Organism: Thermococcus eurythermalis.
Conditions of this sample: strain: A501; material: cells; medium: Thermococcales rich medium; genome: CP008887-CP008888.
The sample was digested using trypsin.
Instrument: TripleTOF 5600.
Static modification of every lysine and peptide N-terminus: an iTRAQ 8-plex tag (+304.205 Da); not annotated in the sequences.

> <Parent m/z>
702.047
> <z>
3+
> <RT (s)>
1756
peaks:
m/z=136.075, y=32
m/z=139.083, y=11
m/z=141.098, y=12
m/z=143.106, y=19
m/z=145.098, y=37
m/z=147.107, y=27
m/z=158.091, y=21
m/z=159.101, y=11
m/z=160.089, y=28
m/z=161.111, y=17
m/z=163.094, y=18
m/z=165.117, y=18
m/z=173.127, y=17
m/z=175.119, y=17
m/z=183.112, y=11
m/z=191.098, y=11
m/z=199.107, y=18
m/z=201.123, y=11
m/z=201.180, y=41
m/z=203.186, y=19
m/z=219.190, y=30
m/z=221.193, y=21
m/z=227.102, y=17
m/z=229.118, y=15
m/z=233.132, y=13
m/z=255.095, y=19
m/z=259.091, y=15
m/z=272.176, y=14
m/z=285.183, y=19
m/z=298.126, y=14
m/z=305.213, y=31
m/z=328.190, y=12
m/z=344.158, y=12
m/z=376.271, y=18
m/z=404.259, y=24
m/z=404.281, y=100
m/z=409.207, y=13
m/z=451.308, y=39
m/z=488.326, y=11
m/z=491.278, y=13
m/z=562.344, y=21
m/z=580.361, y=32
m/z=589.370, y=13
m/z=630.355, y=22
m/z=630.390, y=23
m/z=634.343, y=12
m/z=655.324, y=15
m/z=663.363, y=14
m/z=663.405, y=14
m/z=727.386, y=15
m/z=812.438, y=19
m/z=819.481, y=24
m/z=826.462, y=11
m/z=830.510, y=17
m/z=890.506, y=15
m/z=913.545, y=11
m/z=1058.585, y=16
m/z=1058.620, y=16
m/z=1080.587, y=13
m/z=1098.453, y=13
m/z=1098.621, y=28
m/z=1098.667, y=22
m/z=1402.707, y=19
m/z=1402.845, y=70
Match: VPEISIDYGVM[Oxidation]EK
Match probability: 90%
Alternative assignments: -
Modifications: oxidation on M11; Chemical formula: C80[13C]14H154N20[15N]2O29S; Calculated monoisotopic mass: 2103.1383 Da; Intensity explained: 20%; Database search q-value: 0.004; Protein match: mannose-1-phosphate guanylyltransferase (cpsB, A0A097QU66); Organism: Thermococcus eurythermalis; Precursor neutral mass: 2103.119 Da; Order not fixed by the main ion series: P2-D7, Y8-G9, E12-K13
Fragment assignments:
580.361	y2+
727.386	y3+
826.462	y4+
404.281	b1+
1058.620	b7+
562.344	y2-H2O+
136.075	imm Y
305.213	tag ion